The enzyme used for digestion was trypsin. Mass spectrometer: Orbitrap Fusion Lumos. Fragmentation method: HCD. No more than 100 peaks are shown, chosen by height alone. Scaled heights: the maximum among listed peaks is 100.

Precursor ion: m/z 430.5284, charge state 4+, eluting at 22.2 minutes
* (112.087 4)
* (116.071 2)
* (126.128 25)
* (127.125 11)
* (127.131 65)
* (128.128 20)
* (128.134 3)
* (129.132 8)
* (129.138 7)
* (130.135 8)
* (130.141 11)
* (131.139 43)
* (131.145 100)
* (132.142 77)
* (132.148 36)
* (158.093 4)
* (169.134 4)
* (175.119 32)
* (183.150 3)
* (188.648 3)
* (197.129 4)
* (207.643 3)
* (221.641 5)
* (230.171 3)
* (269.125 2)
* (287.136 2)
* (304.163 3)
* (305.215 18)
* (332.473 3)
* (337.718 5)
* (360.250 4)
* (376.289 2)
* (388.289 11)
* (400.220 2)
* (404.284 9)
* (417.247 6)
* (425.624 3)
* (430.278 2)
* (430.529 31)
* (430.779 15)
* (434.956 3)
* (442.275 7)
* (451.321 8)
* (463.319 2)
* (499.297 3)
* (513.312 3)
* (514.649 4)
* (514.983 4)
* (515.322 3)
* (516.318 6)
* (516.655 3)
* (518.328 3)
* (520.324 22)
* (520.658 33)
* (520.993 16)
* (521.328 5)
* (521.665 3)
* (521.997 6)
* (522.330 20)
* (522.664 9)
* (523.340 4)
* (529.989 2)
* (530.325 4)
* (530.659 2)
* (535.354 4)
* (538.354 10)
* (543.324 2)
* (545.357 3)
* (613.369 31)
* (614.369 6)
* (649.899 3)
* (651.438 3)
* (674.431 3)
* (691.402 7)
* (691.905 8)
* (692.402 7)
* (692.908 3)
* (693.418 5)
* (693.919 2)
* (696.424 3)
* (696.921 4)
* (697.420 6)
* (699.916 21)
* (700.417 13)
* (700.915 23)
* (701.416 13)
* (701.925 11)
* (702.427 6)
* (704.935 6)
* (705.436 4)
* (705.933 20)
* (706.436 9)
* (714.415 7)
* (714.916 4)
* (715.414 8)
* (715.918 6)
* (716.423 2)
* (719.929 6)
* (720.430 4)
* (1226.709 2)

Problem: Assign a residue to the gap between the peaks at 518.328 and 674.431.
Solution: Spacing 156.103 -> arginine (R), residue mass 156.101.

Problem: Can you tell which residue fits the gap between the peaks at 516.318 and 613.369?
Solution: It works out to 97.051, which fits proline (P) (residue mass 97.053).

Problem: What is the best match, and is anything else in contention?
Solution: (tmtpro)-VNRK(tmtpro)PVIER
Certainty: high

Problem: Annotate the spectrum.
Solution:
112.087 → imm R-NH3
126.128 → reporter ion
127.125 → reporter ion
127.131 → reporter ion
128.128 → reporter ion
128.134 → reporter ion
129.132 → reporter ion
129.138 → reporter ion
130.135 → reporter ion
130.141 → reporter ion
131.139 → reporter ion
131.145 → reporter ion
132.142 → reporter ion
132.148 → reporter ion
158.093 → y1-NH3
175.119 → y1
287.136 → y2-NH3
304.163 → y2
305.215 → whole tag
337.718 → b3^2+
376.289 → a1
400.220 → y3-NH3
404.284 → b1
417.247 → y3
430.529 → precursor^4+
430.779 → precursor^4+ isotope
434.956 → b6^3+
516.318 → y4
518.328 → b2
523.340 → y6^2+
545.357 → b4-NH3^2+
613.369 → y5
614.369 → y5 isotope
649.899 → y8-NH3^2+
674.431 → b3

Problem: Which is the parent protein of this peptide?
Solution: Titin (Ttn, A2ASS6), residues 21326 to 21334.

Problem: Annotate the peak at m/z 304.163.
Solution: Ion y2 is the peak at m/z 304.163: the last 2 residues (ER), charge 1+.